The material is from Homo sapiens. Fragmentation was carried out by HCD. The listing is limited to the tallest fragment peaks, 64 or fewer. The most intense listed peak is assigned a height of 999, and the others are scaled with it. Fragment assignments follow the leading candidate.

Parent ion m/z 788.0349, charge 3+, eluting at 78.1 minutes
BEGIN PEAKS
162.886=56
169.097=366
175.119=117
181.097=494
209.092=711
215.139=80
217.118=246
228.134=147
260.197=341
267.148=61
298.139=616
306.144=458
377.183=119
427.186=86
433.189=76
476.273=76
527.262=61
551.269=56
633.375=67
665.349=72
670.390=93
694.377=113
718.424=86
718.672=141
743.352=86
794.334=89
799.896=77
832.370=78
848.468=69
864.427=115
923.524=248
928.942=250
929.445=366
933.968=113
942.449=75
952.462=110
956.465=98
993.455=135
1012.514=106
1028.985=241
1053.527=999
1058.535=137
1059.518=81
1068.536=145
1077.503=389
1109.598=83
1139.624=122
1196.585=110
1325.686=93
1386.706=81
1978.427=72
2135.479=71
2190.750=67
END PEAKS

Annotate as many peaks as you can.
260.197 y2 | 476.273 y4 | 694.377 y6 | 956.465 y8 | 1053.527 y9 | 527.262 y9^2 | 1325.686 y12 | 743.352 y13^2 | 799.896 y14^2 | 864.427 y15^2 | 928.942 y16^2 | 993.455 y17^2 | 1028.985 y18^2 | 1077.503 y19^2 | 718.672 y19^3 | 209.092 b2 | 306.144 b3 | 377.183 b4 | 181.097 a2 | 169.097 internal-PA | 298.139 internal-PAE | 427.186 internal-PAEE | 433.189 internal-C[Carbamidomethyl]SGK | 929.445 y16^2+i

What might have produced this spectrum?
[Gln->pyro-Glu]-QPPAEEELC[Carbamidomethyl]SGKPFDAFTDLK 99%